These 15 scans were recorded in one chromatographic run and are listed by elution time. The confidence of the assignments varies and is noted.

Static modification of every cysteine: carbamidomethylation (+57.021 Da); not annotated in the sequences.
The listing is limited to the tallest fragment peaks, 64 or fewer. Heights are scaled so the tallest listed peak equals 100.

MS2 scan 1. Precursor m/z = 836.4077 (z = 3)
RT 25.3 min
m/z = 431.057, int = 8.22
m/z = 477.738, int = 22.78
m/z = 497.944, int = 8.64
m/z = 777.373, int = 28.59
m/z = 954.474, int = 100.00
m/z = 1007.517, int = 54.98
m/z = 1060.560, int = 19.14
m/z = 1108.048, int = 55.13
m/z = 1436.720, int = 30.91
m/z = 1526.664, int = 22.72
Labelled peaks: 954.474 is y8 | 477.738 is y8++ | 1436.720 is y13 | 1007.517 is y19++ | 1108.048 is y22++ +GGS | 777.373 is b16++
Peptide matches:
1. YEGGSPAGSHKPNTAVPQAYYNAK [weak, 60%]
2. other [weak, 40%]

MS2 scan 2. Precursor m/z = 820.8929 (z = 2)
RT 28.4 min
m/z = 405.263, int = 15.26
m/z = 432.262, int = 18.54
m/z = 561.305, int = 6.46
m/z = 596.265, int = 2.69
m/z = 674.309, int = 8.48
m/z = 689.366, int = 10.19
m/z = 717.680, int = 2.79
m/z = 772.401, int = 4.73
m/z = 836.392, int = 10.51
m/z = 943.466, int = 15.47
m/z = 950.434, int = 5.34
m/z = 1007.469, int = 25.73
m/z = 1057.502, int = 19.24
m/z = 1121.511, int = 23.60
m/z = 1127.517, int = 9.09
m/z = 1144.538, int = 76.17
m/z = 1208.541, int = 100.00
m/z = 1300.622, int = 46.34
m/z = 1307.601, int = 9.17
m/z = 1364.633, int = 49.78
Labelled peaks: 432.262 is y4 | 561.305 is y5 +E | 689.366 is y6 +Q | 836.392 is y7 +M[Oxidation] | 950.434 is y8 +N | 1007.469 is y9 +G | 1121.511 is y10 +N | 1208.541 is y11 +S | 1307.601 is y12 +V | 1364.633 is y13 +G | 772.401 is y7-CH4SO | 943.466 is y9-CH4SO | 1144.538 is y11-CH4SO | 596.265 is y11-NH3++ | 674.309 is b7-NH3
Peptide matches:
1. YLGVSNGNM[Oxidation]QEGSLR [very strong, 99%]

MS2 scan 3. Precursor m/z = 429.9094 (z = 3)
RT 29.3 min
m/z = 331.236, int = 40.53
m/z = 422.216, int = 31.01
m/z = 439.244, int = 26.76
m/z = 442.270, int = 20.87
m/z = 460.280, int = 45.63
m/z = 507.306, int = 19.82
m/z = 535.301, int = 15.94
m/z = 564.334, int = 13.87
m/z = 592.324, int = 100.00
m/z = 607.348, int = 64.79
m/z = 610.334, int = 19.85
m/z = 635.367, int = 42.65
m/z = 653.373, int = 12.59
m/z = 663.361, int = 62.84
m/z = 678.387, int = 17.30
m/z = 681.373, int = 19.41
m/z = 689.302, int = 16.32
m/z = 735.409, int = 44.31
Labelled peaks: 331.236 is y3 +LAK | 460.280 is y4 +E | 607.348 is y5 +F | 678.387 is y6 +A | 735.409 is y7 +G | 610.334 is b6 | 681.373 is b7 +A | 442.270 is y4-H2O | 422.216 is b4-H2O | 535.301 is b5-H2O | 592.324 is b6-H2O | 663.361 is b7-H2O | 653.373 is a7
Peptide matches:
1. EGRPIGAFELAK [strong, 90%]

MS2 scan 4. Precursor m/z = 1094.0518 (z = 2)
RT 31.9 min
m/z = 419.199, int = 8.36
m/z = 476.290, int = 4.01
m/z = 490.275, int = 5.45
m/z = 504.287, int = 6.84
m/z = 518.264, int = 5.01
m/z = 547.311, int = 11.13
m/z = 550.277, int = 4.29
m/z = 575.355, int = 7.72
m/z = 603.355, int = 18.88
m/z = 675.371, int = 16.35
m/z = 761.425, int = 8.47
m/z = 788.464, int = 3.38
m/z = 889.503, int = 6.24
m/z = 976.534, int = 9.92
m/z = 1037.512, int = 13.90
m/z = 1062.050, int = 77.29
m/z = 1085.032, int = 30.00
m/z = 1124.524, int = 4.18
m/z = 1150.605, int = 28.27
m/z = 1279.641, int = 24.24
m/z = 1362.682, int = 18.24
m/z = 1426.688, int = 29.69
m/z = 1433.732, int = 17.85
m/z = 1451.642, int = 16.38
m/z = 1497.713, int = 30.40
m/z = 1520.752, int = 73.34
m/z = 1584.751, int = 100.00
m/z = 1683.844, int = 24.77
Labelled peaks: 547.311 is y5 | 675.371 is y6 +Q | 788.464 is y7 +I | 889.503 is y8 +T | 976.534 is y9 +S | 1150.605 is y11 +SS | 1279.641 is y12 +E | 1426.688 is y13 +M[Oxidation] | 1497.713 is y14 +A | 1584.751 is y15 +S | 1683.844 is y16 +V | 504.287 is b4 | 603.355 is b5 +V | 761.425 is b7 +SA | 1037.512 is b9 +M[Oxidation]E | 1124.524 is b10 +S | 1362.682 is y13-CH4SO | 1520.752 is y15-CH4SO | 476.290 is a4 | 575.355 is a5 | 1062.050 is precursor-CH4SO++ | 1085.032 is precursor-H2O++
Peptide matches:
1. LKDFVSAM[Oxidation]ESSSTIQSEIAK [very strong, 99%]

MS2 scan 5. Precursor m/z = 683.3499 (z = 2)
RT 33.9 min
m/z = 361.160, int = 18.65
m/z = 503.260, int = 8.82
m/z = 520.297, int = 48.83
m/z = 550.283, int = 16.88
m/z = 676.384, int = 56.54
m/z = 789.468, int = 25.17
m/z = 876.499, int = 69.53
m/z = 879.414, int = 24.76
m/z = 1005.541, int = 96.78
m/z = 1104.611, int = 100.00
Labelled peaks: 520.297 is y4 | 676.384 is y6 +GV | 789.468 is y7 +L | 876.499 is y8 +S | 1005.541 is y9 +E | 1104.611 is y10 +V | 361.160 is b3 +NM[Oxidation]V | 503.260 is y4-NH3
Peptide matches:
1. NM[Oxidation]VESLGVPTFR [very strong, 99%]

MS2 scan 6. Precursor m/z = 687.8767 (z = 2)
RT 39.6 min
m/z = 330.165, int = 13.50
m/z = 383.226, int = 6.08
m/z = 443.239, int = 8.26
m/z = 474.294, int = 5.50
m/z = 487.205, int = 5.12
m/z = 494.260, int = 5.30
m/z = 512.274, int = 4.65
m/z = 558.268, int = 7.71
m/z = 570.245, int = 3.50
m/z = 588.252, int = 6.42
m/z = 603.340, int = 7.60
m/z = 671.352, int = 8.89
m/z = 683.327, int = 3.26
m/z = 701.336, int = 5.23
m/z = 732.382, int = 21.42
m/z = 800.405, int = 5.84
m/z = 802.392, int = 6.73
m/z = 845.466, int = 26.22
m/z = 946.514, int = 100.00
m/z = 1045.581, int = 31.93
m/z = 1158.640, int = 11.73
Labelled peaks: 474.294 is y4 | 603.340 is y5 +E | 732.382 is y6 +E | 845.466 is y7 +L | 946.514 is y8 +T | 1045.581 is y9 +V | 330.165 is b3 +ESL | 512.274 is b5-H2O | 487.205 is internal LEED
Peptide matches:
1. ESLVTLEEDLVK [very strong, 99%]

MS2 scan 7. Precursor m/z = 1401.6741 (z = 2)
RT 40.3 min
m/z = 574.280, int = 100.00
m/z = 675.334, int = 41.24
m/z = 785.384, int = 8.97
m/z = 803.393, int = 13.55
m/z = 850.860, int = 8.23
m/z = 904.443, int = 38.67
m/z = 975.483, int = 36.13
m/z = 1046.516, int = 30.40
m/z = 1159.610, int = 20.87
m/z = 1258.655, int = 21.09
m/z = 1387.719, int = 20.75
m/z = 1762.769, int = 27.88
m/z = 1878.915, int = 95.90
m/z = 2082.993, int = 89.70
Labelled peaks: 574.280 is y6 | 675.334 is y7 +T | 803.393 is y8 +Q | 904.443 is y9 +T | 975.483 is y10 +A | 1046.516 is y11 +A | 1159.610 is y12 +L | 1258.655 is y13 +V | 1387.719 is y14 +E | 1878.915 is y19 | 2082.993 is y21 +GF | 785.384 is y8-H2O
Peptide matches:
1. AYNSNGLGFGDGYVEVLAATQTPGESGK [strong, 90%]

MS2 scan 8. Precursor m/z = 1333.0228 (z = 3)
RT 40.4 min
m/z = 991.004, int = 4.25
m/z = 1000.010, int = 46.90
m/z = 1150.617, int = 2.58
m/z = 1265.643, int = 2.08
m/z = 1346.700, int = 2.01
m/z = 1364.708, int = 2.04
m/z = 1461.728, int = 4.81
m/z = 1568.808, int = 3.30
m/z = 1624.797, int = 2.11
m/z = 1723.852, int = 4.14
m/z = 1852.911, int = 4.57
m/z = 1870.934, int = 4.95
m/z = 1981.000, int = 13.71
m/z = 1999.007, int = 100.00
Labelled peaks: 1568.808 is b15 | 1999.007 is b19 | 1000.010 is b19++ | 1981.000 is b19-H2O | 991.004 is b19-H2O++
Peptide matches:
1. [Acetyl]-AANGLMAASSVFLHRPVHPHFSFSSRTNQM[Oxidation]VPLGFK [weak, 45%]
2. [Acetyl]-AANGLM[Oxidation]AASSVFLHRPVHPHFSFSSRTNQMVPLGFK [very weak, 15%]
3. other [weak, 40%]
Positional isomers that this scan does not fully resolve.

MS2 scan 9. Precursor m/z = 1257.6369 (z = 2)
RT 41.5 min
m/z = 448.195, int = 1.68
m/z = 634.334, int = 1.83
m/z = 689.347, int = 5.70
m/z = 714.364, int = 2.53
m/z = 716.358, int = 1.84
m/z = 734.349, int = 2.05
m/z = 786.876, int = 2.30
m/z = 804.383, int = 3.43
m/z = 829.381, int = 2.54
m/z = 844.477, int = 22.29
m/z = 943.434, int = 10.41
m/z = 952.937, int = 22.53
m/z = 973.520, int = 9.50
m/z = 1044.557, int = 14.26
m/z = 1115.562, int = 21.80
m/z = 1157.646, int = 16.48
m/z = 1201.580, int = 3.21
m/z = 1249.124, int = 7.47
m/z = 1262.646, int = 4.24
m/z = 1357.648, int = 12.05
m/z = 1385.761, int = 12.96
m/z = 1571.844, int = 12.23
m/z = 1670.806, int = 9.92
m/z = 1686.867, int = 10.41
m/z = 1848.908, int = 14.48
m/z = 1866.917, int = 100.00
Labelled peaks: 634.334 is y5 | 844.477 is y7 +PI | 973.520 is y8 +E | 1044.557 is y9 +A | 1157.646 is y10 +L | 1385.761 is y12 +EV | 1571.844 is y13 +W | 714.364 is b6 | 829.381 is b7 +D | 943.434 is b8 +N | 1357.648 is b11 +WEV | 1670.806 is b14 +LAE | 1249.124 is precursor-NH3++
Peptide matches:
1. LKEDLDDNWEVLAEPIQTVMR [strong, 90%]

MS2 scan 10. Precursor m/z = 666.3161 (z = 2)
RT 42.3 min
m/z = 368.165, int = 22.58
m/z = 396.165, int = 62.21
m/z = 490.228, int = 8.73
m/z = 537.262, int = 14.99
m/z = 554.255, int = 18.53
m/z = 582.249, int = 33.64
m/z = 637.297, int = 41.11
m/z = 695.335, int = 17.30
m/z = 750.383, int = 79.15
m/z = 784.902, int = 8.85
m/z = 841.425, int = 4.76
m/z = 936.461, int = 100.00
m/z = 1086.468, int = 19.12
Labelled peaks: 490.228 is y4 | 637.297 is y5 +F | 750.383 is y6 +L | 936.461 is y7 +W | 537.262 is y8++ +H | 396.165 is b3 +[Gln->pyro-Glu]-QFH | 582.249 is b4 +W | 695.335 is b5 +L | 1086.468 is b8 +FED | 554.255 is a4
Peptide matches:
1. [Gln->pyro-Glu]-QFHWLFEDAR [very strong, 99%]

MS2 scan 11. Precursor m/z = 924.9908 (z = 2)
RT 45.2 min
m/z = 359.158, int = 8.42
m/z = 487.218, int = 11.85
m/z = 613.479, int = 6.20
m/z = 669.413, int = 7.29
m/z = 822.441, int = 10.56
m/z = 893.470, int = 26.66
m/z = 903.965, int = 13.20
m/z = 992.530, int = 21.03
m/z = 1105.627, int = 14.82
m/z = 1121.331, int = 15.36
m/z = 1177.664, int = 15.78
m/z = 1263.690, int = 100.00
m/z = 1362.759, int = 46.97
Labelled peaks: 822.441 is y6 | 893.470 is y7 +A | 992.530 is y8 +V | 1105.627 is y9 +L | 1263.690 is y11 +SA | 1362.759 is y12 +V | 359.158 is b3 +TEQ | 487.218 is b4 +Q
Peptide matches:
1. TEQQVSALVAQIFQMR [strong, 90%]

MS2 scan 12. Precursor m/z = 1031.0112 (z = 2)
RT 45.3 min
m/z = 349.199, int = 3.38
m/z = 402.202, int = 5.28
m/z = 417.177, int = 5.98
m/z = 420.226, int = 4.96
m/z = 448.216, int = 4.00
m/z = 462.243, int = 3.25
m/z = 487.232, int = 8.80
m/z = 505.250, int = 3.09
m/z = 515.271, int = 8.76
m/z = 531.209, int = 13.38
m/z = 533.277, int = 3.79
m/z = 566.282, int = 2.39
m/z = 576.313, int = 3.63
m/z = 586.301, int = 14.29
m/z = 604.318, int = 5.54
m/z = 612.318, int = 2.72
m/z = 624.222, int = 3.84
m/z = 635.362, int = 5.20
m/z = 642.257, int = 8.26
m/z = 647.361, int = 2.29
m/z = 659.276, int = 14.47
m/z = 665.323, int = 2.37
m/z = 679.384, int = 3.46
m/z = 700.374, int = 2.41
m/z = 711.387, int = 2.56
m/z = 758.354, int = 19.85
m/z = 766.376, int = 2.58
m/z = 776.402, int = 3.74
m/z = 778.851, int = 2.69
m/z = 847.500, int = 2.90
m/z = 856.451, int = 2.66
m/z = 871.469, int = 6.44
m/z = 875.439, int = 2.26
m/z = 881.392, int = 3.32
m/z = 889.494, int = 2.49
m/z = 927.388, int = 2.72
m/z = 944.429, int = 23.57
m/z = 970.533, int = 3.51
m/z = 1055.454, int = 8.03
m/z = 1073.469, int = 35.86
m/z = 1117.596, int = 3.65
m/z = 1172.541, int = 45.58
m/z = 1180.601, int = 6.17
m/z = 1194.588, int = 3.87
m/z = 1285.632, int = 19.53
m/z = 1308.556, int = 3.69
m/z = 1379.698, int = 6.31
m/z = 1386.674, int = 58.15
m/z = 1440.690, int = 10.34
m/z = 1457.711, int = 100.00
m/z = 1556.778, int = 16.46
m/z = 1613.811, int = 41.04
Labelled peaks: 417.177 is y4 | 531.209 is y5 +N | 659.276 is y6 +Q | 758.354 is y7 +V | 944.429 is y8 +W | 1073.469 is y9 +E | 1172.541 is y10 +V | 1285.632 is y11 +L | 1386.674 is y12 +T | 1457.711 is y13 +A | 1556.778 is y14 +V | 1613.811 is y15 +G | 448.216 is b5 | 505.250 is b6 +G | 604.318 is b7 +V | 776.402 is b9 +AT | 889.494 is b10 +L | 1117.596 is b12 +VE | 642.257 is y6-NH3 | 927.388 is y8-NH3 | 1055.454 is y9-H2O | 1440.690 is y13-NH3 | 487.232 is b6-H2O | 586.301 is b7-H2O | 871.469 is b10-H2O | 970.533 is b11-H2O | 420.226 is a5
Peptide matches:
1. AATGFGVATLVEWVQNHSSS [very strong, 99%]

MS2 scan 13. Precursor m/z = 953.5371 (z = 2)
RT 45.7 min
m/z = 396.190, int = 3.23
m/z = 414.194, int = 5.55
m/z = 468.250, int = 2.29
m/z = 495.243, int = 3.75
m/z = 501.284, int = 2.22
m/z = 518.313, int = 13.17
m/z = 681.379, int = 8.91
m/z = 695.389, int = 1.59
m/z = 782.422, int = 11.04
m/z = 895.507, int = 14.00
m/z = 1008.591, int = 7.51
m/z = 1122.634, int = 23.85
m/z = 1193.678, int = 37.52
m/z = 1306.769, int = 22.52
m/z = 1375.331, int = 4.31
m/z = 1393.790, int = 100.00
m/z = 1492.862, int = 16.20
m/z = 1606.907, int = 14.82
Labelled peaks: 518.313 is y4 | 681.379 is y5 +Y | 782.422 is y6 +T | 895.507 is y7 +L | 1008.591 is y8 +L | 1122.634 is y9 +N | 1193.678 is y10 +A | 1306.769 is y11 +L | 1393.790 is y12 +S | 1492.862 is y13 +V | 1606.907 is y14 +N | 414.194 is b4 | 501.284 is y4-NH3 | 396.190 is b4-H2O | 695.389 is b7-H2O
Peptide matches:
1. EAVNVSLANLLTYPFVR [strong, 90%]

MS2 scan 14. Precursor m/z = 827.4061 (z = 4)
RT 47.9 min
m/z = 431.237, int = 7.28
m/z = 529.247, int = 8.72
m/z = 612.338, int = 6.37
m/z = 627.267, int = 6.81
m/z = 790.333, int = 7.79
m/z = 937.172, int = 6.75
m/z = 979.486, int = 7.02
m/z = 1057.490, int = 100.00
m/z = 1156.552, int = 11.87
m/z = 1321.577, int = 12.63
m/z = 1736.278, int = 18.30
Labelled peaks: 627.267 is y5 | 790.333 is y6 +Y | 1057.490 is y9 +PGI | 529.247 is y9++ | 1156.552 is y10 +V | 1321.577 is b11-H2O
Peptide matches:
1. TIDNFFNETEQLAFNPGLVVPGIYYSDDK [weak, 60%]
2. other [weak, 40%]

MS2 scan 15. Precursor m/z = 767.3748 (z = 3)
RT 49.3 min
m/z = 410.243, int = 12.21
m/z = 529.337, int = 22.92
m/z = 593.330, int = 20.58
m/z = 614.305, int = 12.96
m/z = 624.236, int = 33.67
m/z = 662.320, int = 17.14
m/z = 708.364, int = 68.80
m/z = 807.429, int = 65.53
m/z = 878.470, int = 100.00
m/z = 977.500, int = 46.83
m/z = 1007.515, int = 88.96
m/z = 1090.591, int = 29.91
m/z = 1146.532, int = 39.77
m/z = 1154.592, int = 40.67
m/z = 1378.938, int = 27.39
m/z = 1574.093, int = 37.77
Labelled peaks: 593.330 is y5 | 708.364 is y6 +D | 807.429 is y7 +V | 878.470 is y8 +A | 1007.515 is y9 +E | 1154.592 is y10 +F | 1146.532 is b11 | 529.337 is y5-CH4SO | 1090.591 is y10-CH4SO | 410.243 is b5-H2O
Peptide matches:
1. GVTVAM[Oxidation]ELEEAFEAVDSM[Oxidation]LVK [strong, 90%]

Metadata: Biological source: Arabidopsis thaliana. Sample details: strain: Col-0; time: 2.5 weeks growth; medium: soil, 16 hour photoperiod. The protease here was trypsin. The spectra were recorded on Q Exactive.